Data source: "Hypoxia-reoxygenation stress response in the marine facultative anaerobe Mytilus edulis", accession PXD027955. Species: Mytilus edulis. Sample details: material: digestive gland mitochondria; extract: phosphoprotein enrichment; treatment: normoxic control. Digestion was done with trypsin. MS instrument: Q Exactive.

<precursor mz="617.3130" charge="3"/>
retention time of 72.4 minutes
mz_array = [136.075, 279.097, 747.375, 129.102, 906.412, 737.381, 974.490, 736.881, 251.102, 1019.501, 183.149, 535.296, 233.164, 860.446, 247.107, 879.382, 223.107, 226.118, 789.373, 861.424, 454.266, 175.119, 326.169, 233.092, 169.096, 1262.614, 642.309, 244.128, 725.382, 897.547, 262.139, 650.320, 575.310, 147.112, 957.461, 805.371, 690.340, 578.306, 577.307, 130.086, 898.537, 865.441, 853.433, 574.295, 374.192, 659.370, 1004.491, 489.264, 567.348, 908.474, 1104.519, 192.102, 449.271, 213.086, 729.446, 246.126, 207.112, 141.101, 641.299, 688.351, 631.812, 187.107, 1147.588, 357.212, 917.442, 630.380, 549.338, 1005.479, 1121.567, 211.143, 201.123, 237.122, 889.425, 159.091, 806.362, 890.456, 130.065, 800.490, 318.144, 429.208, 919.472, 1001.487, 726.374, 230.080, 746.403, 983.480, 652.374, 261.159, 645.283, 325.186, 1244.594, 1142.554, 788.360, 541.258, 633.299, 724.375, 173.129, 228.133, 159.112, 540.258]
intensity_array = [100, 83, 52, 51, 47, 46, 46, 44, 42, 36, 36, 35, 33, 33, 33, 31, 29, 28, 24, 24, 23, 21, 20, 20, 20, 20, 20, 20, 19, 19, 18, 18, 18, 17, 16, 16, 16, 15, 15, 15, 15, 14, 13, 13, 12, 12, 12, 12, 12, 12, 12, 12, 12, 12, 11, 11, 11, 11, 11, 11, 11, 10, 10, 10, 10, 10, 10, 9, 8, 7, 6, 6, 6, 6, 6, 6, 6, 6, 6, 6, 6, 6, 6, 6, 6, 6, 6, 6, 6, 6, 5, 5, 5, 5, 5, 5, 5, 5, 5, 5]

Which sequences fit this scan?
YDVPIDKITDDANKDK
Confidence: almost certain

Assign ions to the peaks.
y1-H2O = 129.102, y1-NH3 = 130.086, imm Y = 136.075, y1 = 147.112, y3-NH3(2+) = 187.107, y2-H2O = 244.128, a2 = 251.102, y2 = 262.139, b2 = 279.097, internal PID = 326.169, internal IDK = 357.212, internal DANK = 429.208, internal PIDK = 454.266, internal PIDKI = 567.348, y10(2+) = 574.295, y5 = 575.310, y11(2+) = 631.812, y12(2+) = 688.351, y6 = 690.340, y13(2+) = 736.881, y13(2+)+i = 737.381, y7 = 805.371, y8 = 906.412, y9-H2O = 1001.487, y9 = 1019.501, b10-H2O = 1142.554, y10 = 1147.588, y11-H2O = 1244.594, y11 = 1262.614

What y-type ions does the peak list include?
y1, y2, y5, y6, y7, y8, y9, y10, y11, y12 and y13.

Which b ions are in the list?
b2.

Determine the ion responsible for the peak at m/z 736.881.
The peak at m/z 736.881 comes from y13(2+), that is, the last 13 residues (PIDKITDDANKDK), charge 2+.